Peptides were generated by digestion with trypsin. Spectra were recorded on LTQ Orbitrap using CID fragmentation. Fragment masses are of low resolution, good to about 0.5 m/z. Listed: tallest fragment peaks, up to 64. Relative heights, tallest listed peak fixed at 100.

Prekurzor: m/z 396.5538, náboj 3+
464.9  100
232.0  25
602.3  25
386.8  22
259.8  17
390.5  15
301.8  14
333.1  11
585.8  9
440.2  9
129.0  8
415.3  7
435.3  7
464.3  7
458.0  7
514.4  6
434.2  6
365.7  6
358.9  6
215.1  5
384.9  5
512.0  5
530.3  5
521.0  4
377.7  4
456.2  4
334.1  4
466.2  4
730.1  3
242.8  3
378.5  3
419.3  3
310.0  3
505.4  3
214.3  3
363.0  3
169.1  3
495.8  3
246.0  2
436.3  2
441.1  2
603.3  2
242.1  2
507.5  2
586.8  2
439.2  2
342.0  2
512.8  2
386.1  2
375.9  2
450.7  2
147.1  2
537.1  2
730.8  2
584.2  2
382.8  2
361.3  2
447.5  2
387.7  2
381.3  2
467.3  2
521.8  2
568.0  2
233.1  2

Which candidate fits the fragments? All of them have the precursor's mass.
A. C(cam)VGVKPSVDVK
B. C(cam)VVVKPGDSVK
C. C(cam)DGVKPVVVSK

The peptide is C(cam)VVVKPGDSVK (B).

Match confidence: 0.99
Identified fragments:
* 232.0 = a2
* 246.0 = y2
* 259.8 = b2
* 301.8 = y6^2+
* 333.1 = y3
* 358.9 = b3
* 390.5 = p-H2O^3+
* 440.2 = b4-H2O
* 441.1 = b4-H2O isotope
* 458.0 = b4
* 464.9 = y9^2+
* 602.3 = y6
* 603.3 = y6 isotope
* 730.1 = y7